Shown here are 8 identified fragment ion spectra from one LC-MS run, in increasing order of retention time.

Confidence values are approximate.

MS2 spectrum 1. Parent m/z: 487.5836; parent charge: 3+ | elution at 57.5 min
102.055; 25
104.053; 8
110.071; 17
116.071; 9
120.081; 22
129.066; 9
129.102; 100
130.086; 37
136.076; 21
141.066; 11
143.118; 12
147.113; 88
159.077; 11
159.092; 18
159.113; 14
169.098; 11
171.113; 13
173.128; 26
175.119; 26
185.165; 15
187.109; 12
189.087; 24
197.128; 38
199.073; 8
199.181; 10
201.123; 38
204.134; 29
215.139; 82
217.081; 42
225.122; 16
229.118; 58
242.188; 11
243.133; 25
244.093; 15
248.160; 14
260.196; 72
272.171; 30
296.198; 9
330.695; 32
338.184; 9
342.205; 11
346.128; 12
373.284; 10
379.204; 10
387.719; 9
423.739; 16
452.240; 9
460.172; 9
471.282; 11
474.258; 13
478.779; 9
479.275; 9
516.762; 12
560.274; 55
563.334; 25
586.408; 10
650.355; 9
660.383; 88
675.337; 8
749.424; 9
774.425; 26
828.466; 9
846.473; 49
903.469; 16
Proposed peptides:
1. ELVSEENPPKYR, firm
Bond coverage: 9 of 11 | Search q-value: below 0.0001 | Observed mass: 1459.729 Da
Ions assigned:
102.055; 25 (a1)
104.053; 8 (unknown)
110.071; 17 (unknown)
116.071; 9 (unknown)
120.081; 22 (unknown)
129.066; 9 (unknown)
129.102; 100 (unknown)
130.086; 37 (unknown)
136.076; 21 (imm. Y)
141.066; 11 (unknown)
143.118; 12 (unknown)
147.113; 88 (unknown)
159.077; 11 (unknown)
159.092; 18 (unknown)
159.113; 14 (unknown)
169.098; 11 (unknown)
171.113; 13 (unknown)
173.128; 26 (unknown)
175.119; 26 (y1)
185.165; 15 (unknown)
187.109; 12 (unknown)
189.087; 24 (unknown)
197.128; 38 (unknown)
199.073; 8 (unknown)
199.181; 10 (unknown)
201.123; 38 (unknown)
204.134; 29 (unknown)
215.139; 82 (a2)
217.081; 42 (unknown)
225.122; 16 (b2-H2O)
229.118; 58 (unknown)
242.188; 11 (unknown)
243.133; 25 (b2)
244.093; 15 (unknown)
248.160; 14 (unknown)
260.196; 72 (unknown)
272.171; 30 (unknown)
296.198; 9 (unknown)
330.695; 32 (y5 2+)
338.184; 9 (y2)
342.205; 11 (b3)
346.128; 12 (unknown)
373.284; 10 (unknown)
379.204; 10 (y6-NH3 2+)
387.719; 9 (y6 2+)
423.739; 16 (unknown)
452.240; 9 (y7 2+)
460.172; 9 (unknown)
471.282; 11 (unknown)
474.258; 13 (unknown)
478.779; 9 (unknown)
479.275; 9 (unknown)
516.762; 12 (y8 2+)
560.274; 55 (y9 2+)
563.334; 25 (y4)
586.408; 10 (unknown)
650.355; 9 (unknown)
660.383; 88 (y5)
675.337; 8 (unknown)
749.424; 9 (unknown)
774.425; 26 (y6)
828.466; 9 (unknown)
846.473; 49 (unknown)
903.469; 16 (y7)

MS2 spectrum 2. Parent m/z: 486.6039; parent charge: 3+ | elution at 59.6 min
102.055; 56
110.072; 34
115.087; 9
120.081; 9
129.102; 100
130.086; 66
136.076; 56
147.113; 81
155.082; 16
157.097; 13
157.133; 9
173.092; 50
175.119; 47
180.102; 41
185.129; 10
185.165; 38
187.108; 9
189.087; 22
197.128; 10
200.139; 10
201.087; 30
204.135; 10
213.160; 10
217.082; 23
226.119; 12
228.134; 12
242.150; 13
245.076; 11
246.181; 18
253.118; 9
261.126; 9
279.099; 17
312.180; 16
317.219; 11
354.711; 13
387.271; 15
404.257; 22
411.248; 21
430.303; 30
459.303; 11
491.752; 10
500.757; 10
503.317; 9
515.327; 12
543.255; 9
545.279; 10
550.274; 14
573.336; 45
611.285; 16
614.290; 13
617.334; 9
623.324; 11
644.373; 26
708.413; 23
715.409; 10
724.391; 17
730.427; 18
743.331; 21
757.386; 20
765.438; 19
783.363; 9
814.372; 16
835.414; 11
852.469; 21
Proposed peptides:
1. EKREEENLALVK, good
Bond coverage: 4 of 11 | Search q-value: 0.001 | Observed mass: 1456.790 Da
Ions assigned:
102.055; 56 (a1)
110.072; 34 (unknown)
115.087; 9 (unknown)
120.081; 9 (unknown)
129.102; 100 (y1-H2O)
130.086; 66 (y1-NH3)
136.076; 56 (unknown)
147.113; 81 (y1)
155.082; 16 (unknown)
157.097; 13 (unknown)
157.133; 9 (unknown)
173.092; 50 (unknown)
175.119; 47 (unknown)
180.102; 41 (unknown)
185.129; 10 (unknown)
185.165; 38 (unknown)
187.108; 9 (unknown)
189.087; 22 (unknown)
197.128; 10 (unknown)
200.139; 10 (unknown)
201.087; 30 (unknown)
204.135; 10 (unknown)
213.160; 10 (unknown)
217.082; 23 (unknown)
226.119; 12 (unknown)
228.134; 12 (unknown)
242.150; 13 (unknown)
245.076; 11 (unknown)
246.181; 18 (y2)
253.118; 9 (unknown)
261.126; 9 (unknown)
279.099; 17 (unknown)
312.180; 16 (unknown)
317.219; 11 (unknown)
354.711; 13 (unknown)
387.271; 15 (unknown)
404.257; 22 (unknown)
411.248; 21 (unknown)
430.303; 30 (y4)
459.303; 11 (unknown)
491.752; 10 (unknown)
500.757; 10 (unknown)
503.317; 9 (unknown)
515.327; 12 (unknown)
543.255; 9 (unknown)
545.279; 10 (unknown)
550.274; 14 (b9 2+)
573.336; 45 (unknown)
611.285; 16 (unknown)
614.290; 13 (unknown)
617.334; 9 (unknown)
623.324; 11 (unknown)
644.373; 26 (unknown)
708.413; 23 (unknown)
715.409; 10 (unknown)
724.391; 17 (unknown)
730.427; 18 (unknown)
743.331; 21 (unknown)
757.386; 20 (unknown)
765.438; 19 (unknown)
783.363; 9 (b6-H2O)
814.372; 16 (unknown)
835.414; 11 (unknown)
852.469; 21 (unknown)

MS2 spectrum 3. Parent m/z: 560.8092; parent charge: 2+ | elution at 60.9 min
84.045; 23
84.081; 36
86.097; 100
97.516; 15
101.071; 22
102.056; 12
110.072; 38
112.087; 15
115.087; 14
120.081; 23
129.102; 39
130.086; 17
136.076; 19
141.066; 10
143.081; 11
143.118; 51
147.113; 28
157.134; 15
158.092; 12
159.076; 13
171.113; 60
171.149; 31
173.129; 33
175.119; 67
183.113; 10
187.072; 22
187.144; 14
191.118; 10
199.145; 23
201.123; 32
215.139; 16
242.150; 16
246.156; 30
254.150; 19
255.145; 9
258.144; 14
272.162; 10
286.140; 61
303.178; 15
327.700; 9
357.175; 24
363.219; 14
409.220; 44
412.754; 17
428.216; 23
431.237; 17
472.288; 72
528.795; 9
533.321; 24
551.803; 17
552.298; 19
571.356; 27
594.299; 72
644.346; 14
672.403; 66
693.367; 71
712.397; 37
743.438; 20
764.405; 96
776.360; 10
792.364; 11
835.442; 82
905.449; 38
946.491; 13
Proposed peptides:
1. VVIREDFSR, good
Bond coverage: 3 of 8 | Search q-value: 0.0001 | Observed mass: 1119.604 Da
Ions assigned:
84.045; 23 (imm. E-H2O)
84.081; 36 (unknown)
86.097; 100 (imm. L/I)
97.516; 15 (unknown)
101.071; 22 (unknown)
102.056; 12 (imm. E)
110.072; 38 (unknown)
112.087; 15 (imm. R-NH3)
115.087; 14 (unknown)
120.081; 23 (imm. F)
129.102; 39 (unknown)
130.086; 17 (unknown)
136.076; 19 (unknown)
141.066; 10 (unknown)
143.081; 11 (unknown)
143.118; 51 (unknown)
147.113; 28 (unknown)
157.134; 15 (unknown)
158.092; 12 (y1-NH3)
159.076; 13 (unknown)
171.113; 60 (unknown)
171.149; 31 (a2)
173.129; 33 (unknown)
175.119; 67 (y1)
183.113; 10 (unknown)
187.072; 22 (unknown)
187.144; 14 (unknown)
191.118; 10 (unknown)
199.145; 23 (b2)
201.123; 32 (unknown)
215.139; 16 (unknown)
242.150; 16 (unknown)
246.156; 30 (unknown)
254.150; 19 (unknown)
255.145; 9 (unknown)
258.144; 14 (unknown)
272.162; 10 (unknown)
286.140; 61 (unknown)
303.178; 15 (unknown)
327.700; 9 (unknown)
357.175; 24 (unknown)
363.219; 14 (unknown)
409.220; 44 (y3)
412.754; 17 (unknown)
428.216; 23 (unknown)
431.237; 17 (unknown)
472.288; 72 (unknown)
528.795; 9 (unknown)
533.321; 24 (unknown)
551.803; 17 (parent-H2O 2+)
552.298; 19 (parent-NH3 2+)
571.356; 27 (unknown)
594.299; 72 (unknown)
644.346; 14 (unknown)
672.403; 66 (unknown)
693.367; 71 (unknown)
712.397; 37 (b6)
743.438; 20 (unknown)
764.405; 96 (unknown)
776.360; 10 (unknown)
792.364; 11 (y6-NH3)
835.442; 82 (unknown)
905.449; 38 (y7-NH3)
946.491; 13 (b8)

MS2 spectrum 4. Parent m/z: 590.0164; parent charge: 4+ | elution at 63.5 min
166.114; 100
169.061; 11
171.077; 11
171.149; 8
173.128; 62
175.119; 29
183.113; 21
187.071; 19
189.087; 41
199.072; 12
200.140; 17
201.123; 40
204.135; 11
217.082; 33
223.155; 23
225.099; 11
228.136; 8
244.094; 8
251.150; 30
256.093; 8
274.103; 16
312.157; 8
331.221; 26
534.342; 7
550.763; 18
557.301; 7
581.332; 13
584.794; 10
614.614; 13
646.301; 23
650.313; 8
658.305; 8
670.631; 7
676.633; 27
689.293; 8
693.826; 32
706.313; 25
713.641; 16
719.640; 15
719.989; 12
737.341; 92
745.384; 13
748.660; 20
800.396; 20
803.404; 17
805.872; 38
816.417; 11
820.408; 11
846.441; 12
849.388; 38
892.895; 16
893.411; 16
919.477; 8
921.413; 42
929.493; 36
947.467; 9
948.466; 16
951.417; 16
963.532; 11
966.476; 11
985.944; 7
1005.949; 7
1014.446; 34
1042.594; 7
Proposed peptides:
1. LSEGEGSSHSSMANYSSSLDRR, firm
Bond coverage: 14 of 21 | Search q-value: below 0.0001 | Observed mass: 2356.036 Da
Ions assigned:
166.114; 100 (y2 2+)
169.061; 11 (EG-H2O internal)
171.077; 11 (unknown)
171.149; 8 (unknown)
173.128; 62 (a2)
175.119; 29 (y1)
183.113; 21 (b2-H2O)
187.071; 19 (EG internal)
189.087; 41 (SE-CO internal)
199.072; 12 (SE-H2O internal)
200.140; 17 (unknown)
201.123; 40 (b2)
204.135; 11 (unknown)
217.082; 33 (SE internal)
223.155; 23 (unknown)
225.099; 11 (SH internal)
228.136; 8 (unknown)
244.094; 8 (GEG internal)
251.150; 30 (unknown)
256.093; 8 (SEG-H2O internal)
274.103; 16 (SEG internal)
312.157; 8 (b3-H2O)
331.221; 26 (y2)
534.342; 7 (unknown)
550.763; 18 (unknown)
557.301; 7 (unknown)
581.332; 13 (unknown)
584.794; 10 (y10 2+)
614.614; 13 (y17 3+)
646.301; 23 (unknown)
650.313; 8 (y11 2+)
658.305; 8 (unknown)
670.631; 7 (unknown)
676.633; 27 (y19 3+)
689.293; 8 (unknown)
693.826; 32 (y12 2+)
706.313; 25 (unknown)
713.641; 16 (unknown)
719.640; 15 (unknown)
719.989; 12 (unknown)
737.341; 92 (y13 2+)
745.384; 13 (unknown)
748.660; 20 (y21 3+)
800.396; 20 (unknown)
803.404; 17 (y7-NH3)
805.872; 38 (y14 2+)
816.417; 11 (unknown)
820.408; 11 (unknown)
846.441; 12 (unknown)
849.388; 38 (y15 2+)
892.895; 16 (y16 2+)
893.411; 16 (unknown)
919.477; 8 (unknown)
921.413; 42 (y17 2+)
929.493; 36 (unknown)
947.467; 9 (unknown)
948.466; 16 (unknown)
951.417; 16 (unknown)
963.532; 11 (unknown)
966.476; 11 (unknown)
985.944; 7 (y18 2+)
1005.949; 7 (unknown)
1014.446; 34 (y19 2+)
1042.594; 7 (unknown)

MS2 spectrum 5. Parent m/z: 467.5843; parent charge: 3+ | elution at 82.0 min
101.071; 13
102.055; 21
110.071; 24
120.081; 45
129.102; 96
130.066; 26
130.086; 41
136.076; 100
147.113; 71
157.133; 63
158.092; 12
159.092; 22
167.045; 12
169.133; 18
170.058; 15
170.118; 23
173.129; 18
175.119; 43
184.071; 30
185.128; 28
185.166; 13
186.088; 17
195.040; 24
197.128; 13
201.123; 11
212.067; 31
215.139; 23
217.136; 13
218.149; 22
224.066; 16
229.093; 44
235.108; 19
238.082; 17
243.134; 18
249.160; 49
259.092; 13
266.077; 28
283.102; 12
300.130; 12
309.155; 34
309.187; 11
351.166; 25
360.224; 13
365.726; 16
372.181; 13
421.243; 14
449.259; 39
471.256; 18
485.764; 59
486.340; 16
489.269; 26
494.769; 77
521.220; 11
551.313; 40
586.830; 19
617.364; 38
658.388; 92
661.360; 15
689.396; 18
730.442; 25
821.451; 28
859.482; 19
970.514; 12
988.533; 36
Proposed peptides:
1. NNAIEEIKEAAAK, firm
Bond coverage: 10 of 12 | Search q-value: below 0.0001 | Observed mass: 1399.731 Da
Ions assigned:
101.071; 13 (unknown)
102.055; 21 (imm. E)
110.071; 24 (unknown)
120.081; 45 (unknown)
129.102; 96 (y1-H2O)
130.066; 26 (unknown)
130.086; 41 (y1-NH3)
136.076; 100 (unknown)
147.113; 71 (y1)
157.133; 63 (unknown)
158.092; 12 (unknown)
159.092; 22 (unknown)
167.045; 12 (unknown)
169.133; 18 (unknown)
170.058; 15 (unknown)
170.118; 23 (unknown)
173.129; 18 (unknown)
175.119; 43 (unknown)
184.071; 30 (unknown)
185.128; 28 (unknown)
185.166; 13 (unknown)
186.088; 17 (unknown)
195.040; 24 (unknown)
197.128; 13 (unknown)
201.123; 11 (y2-NH3)
212.067; 31 (b2-NH3)
215.139; 23 (unknown)
217.136; 13 (unknown)
218.149; 22 (y2)
224.066; 16 (unknown)
229.093; 44 (b2)
235.108; 19 (unknown)
238.082; 17 (unknown)
243.134; 18 (unknown)
249.160; 49 (unknown)
259.092; 13 (unknown)
266.077; 28 (unknown)
283.102; 12 (b3-NH3)
300.130; 12 (b3)
309.155; 34 (unknown)
309.187; 11 (y6 2+)
351.166; 25 (unknown)
360.224; 13 (y4)
365.726; 16 (y7 2+)
372.181; 13 (unknown)
421.243; 14 (y8-H2O 2+)
449.259; 39 (unknown)
471.256; 18 (y5-H2O)
485.764; 59 (y9-H2O 2+)
486.340; 16 (unknown)
489.269; 26 (y5)
494.769; 77 (y9 2+)
521.220; 11 (unknown)
551.313; 40 (y10 2+)
586.830; 19 (y11 2+)
617.364; 38 (y6)
658.388; 92 (unknown)
661.360; 15 (unknown)
689.396; 18 (unknown)
730.442; 25 (y7)
821.451; 28 (unknown)
859.482; 19 (y8)
970.514; 12 (y9-H2O)
988.533; 36 (y9)

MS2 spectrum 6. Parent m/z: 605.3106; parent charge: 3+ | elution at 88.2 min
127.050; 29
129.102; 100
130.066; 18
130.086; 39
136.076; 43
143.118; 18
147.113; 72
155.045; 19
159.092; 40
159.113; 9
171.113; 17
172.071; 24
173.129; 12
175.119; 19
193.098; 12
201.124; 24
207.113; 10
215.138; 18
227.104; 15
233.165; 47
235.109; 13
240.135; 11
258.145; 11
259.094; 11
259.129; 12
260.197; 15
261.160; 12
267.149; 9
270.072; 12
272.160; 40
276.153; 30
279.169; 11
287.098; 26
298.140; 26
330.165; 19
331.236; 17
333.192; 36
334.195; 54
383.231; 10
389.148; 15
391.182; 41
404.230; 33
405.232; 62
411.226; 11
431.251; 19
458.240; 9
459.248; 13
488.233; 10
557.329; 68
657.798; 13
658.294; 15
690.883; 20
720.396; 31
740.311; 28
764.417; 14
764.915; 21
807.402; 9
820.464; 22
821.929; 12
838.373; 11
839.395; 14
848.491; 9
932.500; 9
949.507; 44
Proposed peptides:
1. GNDFFKEQKYPEAIK, firm
Bond coverage: 10 of 14 | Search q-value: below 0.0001 | Observed mass: 1812.910 Da
Ions assigned:
127.050; 29 (unknown)
129.102; 100 (y1-H2O)
130.066; 18 (unknown)
130.086; 39 (y1-NH3)
136.076; 43 (imm. Y)
143.118; 18 (unknown)
147.113; 72 (y1)
155.045; 19 (b2-NH3)
159.092; 40 (unknown)
159.113; 9 (unknown)
171.113; 17 (unknown)
172.071; 24 (b2)
173.129; 12 (unknown)
175.119; 19 (unknown)
193.098; 12 (unknown)
201.124; 24 (unknown)
207.113; 10 (unknown)
215.138; 18 (unknown)
227.104; 15 (unknown)
233.165; 47 (unknown)
235.109; 13 (unknown)
240.135; 11 (unknown)
258.145; 11 (unknown)
259.094; 11 (unknown)
259.129; 12 (unknown)
260.197; 15 (y2)
261.160; 12 (unknown)
267.149; 9 (unknown)
270.072; 12 (b3-NH3)
272.160; 40 (unknown)
276.153; 30 (unknown)
279.169; 11 (y5 2+)
287.098; 26 (b3)
298.140; 26 (PEA internal)
330.165; 19 (unknown)
331.236; 17 (y3)
333.192; 36 (unknown)
334.195; 54 (unknown)
383.231; 10 (unknown)
389.148; 15 (unknown)
391.182; 41 (unknown)
404.230; 33 (unknown)
405.232; 62 (unknown)
411.226; 11 (PEAI internal)
431.251; 19 (unknown)
458.240; 9 (unknown)
459.248; 13 (unknown)
488.233; 10 (unknown)
557.329; 68 (y5)
657.798; 13 (unknown)
658.294; 15 (unknown)
690.883; 20 (y11 2+)
720.396; 31 (y6)
740.311; 28 (unknown)
764.417; 14 (y12 2+)
764.915; 21 (y12 2+ isotope)
807.402; 9 (unknown)
820.464; 22 (unknown)
821.929; 12 (y13 2+)
838.373; 11 (b7)
839.395; 14 (unknown)
848.491; 9 (y7)
932.500; 9 (unknown)
949.507; 44 (unknown)

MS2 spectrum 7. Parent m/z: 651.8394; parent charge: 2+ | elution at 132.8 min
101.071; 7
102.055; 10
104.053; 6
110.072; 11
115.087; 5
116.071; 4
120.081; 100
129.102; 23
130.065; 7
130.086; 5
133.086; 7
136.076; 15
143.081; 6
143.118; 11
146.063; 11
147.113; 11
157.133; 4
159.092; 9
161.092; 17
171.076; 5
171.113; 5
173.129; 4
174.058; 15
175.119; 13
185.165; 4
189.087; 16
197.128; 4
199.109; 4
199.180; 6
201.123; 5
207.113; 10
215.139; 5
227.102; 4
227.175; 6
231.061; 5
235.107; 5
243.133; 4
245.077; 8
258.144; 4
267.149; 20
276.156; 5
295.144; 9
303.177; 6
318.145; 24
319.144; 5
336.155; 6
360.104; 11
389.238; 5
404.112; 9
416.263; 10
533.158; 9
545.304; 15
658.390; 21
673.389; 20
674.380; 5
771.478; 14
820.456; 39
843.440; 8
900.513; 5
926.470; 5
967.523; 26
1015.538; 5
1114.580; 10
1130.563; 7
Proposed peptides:
1. TSFFFGNLLEK, firm
Bond coverage: 7 of 10 | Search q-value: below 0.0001 | Species: Arabidopsis thaliana | Observed mass: 1301.664 Da
Ions assigned:
101.071; 7 (unknown)
102.055; 10 (imm. E)
104.053; 6 (unknown)
110.072; 11 (unknown)
115.087; 5 (unknown)
116.071; 4 (unknown)
120.081; 100 (imm. F)
129.102; 23 (y1-H2O)
130.065; 7 (unknown)
130.086; 5 (y1-NH3)
133.086; 7 (unknown)
136.076; 15 (unknown)
143.081; 6 (unknown)
143.118; 11 (unknown)
146.063; 11 (unknown)
147.113; 11 (y1)
157.133; 4 (unknown)
159.092; 9 (unknown)
161.092; 17 (a2)
171.076; 5 (b2-H2O)
171.113; 5 (unknown)
173.129; 4 (unknown)
174.058; 15 (unknown)
175.119; 13 (unknown)
185.165; 4 (unknown)
189.087; 16 (b2)
197.128; 4 (unknown)
199.109; 4 (unknown)
199.180; 6 (LL-CO internal)
201.123; 5 (unknown)
207.113; 10 (SF-CO internal)
215.139; 5 (LE-CO internal)
227.102; 4 (unknown)
227.175; 6 (LL internal)
231.061; 5 (unknown)
235.107; 5 (SF internal)
243.133; 4 (LE internal)
245.077; 8 (unknown)
258.144; 4 (y2-H2O)
267.149; 20 (FF-CO internal)
276.156; 5 (y2)
295.144; 9 (FF internal)
303.177; 6 (unknown)
318.145; 24 (b3-H2O)
319.144; 5 (unknown)
336.155; 6 (b3)
360.104; 11 (unknown)
389.238; 5 (y3)
404.112; 9 (unknown)
416.263; 10 (unknown)
533.158; 9 (unknown)
545.304; 15 (unknown)
658.390; 21 (unknown)
673.389; 20 (y6)
674.380; 5 (unknown)
771.478; 14 (unknown)
820.456; 39 (y7)
843.440; 8 (unknown)
900.513; 5 (unknown)
926.470; 5 (unknown)
967.523; 26 (y8)
1015.538; 5 (unknown)
1114.580; 10 (unknown)
1130.563; 7 (unknown)

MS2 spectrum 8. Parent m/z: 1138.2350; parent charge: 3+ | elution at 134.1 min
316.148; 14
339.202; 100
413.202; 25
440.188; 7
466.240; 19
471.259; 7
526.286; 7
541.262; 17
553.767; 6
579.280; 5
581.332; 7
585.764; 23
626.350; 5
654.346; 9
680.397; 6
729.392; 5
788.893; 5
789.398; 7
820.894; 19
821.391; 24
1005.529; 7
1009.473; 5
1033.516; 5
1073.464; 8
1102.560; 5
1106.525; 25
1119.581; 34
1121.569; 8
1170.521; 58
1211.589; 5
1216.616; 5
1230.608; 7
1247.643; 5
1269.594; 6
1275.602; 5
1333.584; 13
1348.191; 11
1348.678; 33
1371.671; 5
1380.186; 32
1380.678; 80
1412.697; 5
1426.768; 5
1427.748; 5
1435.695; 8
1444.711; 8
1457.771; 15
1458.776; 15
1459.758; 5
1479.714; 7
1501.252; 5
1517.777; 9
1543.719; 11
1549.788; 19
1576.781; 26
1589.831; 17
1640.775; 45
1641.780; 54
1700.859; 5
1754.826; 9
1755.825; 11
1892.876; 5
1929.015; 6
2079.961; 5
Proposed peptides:
1. SDIPIQPLQELVSTHNPPLYPPM(+15.99)TFDQYR, good
Bond coverage: 13 of 28 | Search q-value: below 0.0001 | Observed mass: 3411.683 Da
Ions assigned:
316.148; 14 (b3)
339.202; 100 (PIQ internal)
413.202; 25 (b4)
440.188; 7 (STHN internal)
466.240; 19 (y3)
471.259; 7 (PPLY internal)
526.286; 7 (b5)
541.262; 17 (unknown)
553.767; 6 (y9-CH4SO 2+)
579.280; 5 (unknown)
581.332; 7 (PLQEL internal)
585.764; 23 (y9 2+)
626.350; 5 (a6)
654.346; 9 (b6)
680.397; 6 (PLQELV internal)
729.392; 5 (unknown)
788.893; 5 (y13-CH4SO 2+)
789.398; 7 (y13-CH4SO 2+ isotope)
820.894; 19 (y13 2+)
821.391; 24 (y13 2+ isotope)
1005.529; 7 (unknown)
1009.473; 5 (y8-CH4SO)
1033.516; 5 (unknown)
1073.464; 8 (y8)
1102.560; 5 (unknown)
1106.525; 25 (y9-CH4SO)
1119.581; 34 (unknown)
1121.569; 8 (b10)
1170.521; 58 (y9)
1211.589; 5 (unknown)
1216.616; 5 (unknown)
1230.608; 7 (unknown)
1247.643; 5 (unknown)
1269.594; 6 (y10-CH4SO)
1275.602; 5 (unknown)
1333.584; 13 (y10)
1348.191; 11 (unknown)
1348.678; 33 (unknown)
1371.671; 5 (y23-NH3 2+)
1380.186; 32 (y23 2+)
1380.678; 80 (y23 2+ isotope)
1412.697; 5 (unknown)
1426.768; 5 (unknown)
1427.748; 5 (unknown)
1435.695; 8 (y24-NH3 2+)
1444.711; 8 (unknown)
1457.771; 15 (unknown)
1458.776; 15 (unknown)
1459.758; 5 (unknown)
1479.714; 7 (y12-CH4SO)
1501.252; 5 (unknown)
1517.777; 9 (unknown)
1543.719; 11 (y12)
1549.788; 19 (unknown)
1576.781; 26 (y13-CH4SO)
1589.831; 17 (unknown)
1640.775; 45 (y13)
1641.780; 54 (y13 isotope)
1700.859; 5 (unknown)
1754.826; 9 (y14)
1755.825; 11 (y14 isotope)
1892.876; 5 (unknown)
1929.015; 6 (unknown)
2079.961; 5 (y17)

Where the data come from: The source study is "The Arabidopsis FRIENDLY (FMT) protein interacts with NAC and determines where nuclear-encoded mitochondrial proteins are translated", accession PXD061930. Sampled organism(s): Arabidopsis thaliana. The enzyme used for digestion was trypsin. Data were collected on Q Exactive Plus.